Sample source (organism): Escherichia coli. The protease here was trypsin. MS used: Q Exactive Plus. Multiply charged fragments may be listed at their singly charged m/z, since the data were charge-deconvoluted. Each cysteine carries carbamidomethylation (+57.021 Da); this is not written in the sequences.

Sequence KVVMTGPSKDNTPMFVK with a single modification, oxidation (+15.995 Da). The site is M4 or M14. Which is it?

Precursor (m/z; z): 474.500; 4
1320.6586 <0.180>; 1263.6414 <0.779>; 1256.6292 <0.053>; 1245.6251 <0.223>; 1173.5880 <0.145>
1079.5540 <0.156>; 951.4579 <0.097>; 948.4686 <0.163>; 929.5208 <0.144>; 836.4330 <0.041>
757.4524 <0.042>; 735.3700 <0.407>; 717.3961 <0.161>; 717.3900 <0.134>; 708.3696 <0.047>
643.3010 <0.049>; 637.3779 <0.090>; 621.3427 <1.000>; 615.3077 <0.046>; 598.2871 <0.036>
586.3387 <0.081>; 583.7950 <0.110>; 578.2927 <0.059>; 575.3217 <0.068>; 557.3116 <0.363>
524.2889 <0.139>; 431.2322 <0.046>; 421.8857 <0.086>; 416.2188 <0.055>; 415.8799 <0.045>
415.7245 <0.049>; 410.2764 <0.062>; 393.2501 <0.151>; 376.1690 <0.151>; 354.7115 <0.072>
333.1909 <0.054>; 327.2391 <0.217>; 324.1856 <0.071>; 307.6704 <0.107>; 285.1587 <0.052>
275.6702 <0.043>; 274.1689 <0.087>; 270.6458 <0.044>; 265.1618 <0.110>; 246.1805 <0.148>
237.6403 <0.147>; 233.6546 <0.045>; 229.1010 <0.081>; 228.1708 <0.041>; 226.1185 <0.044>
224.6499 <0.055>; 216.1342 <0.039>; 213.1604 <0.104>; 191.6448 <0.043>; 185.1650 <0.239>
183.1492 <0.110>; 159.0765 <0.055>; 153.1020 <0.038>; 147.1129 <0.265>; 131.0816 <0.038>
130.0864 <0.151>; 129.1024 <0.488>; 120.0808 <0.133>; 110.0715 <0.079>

There is a fit between y_5 at 621.3427, y_11 at 1263.6414 and y_12 at 1320.6586 and M4, and none between y_5 at 621.3427, y_11 at 1263.6414 and y_12 at 1320.6586 and M14. Localized to M4: KVVM(ox)TGPSKDNTPMFVK.

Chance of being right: 99%
Labelled peaks: y_1 147.1129; y_2 246.1805; y_3 393.2501; y_4 524.2889; y_5 621.3427; y_7 836.4330; y_8 951.4579; y_9 1079.5540; y_10(2+) 583.7950; y_11 1263.6414; y_11(3+) 421.8857; y_12 1320.6586; b_2 228.1708; b_3 327.2391; b_4(2+) 237.6403; b_5 575.3217; b_11 1173.5880; y_1-H2O 129.1024; y_1-NH3 130.0864; y_11-H2O 1245.6251; b_4-CH4SO 410.2764; b_5-H2O 557.3116; b_6-H2O(2+) 307.6704; b_11-H2O(2+) 578.2927; b_12-H2O 1256.6292; int(TG-CO) 131.0816; int(TG) 159.0765; int(SK) 216.1342; int(PM) 229.1010; int(PMF) 376.1690; int(PSKDNT) 643.3010; imm. F 120.0808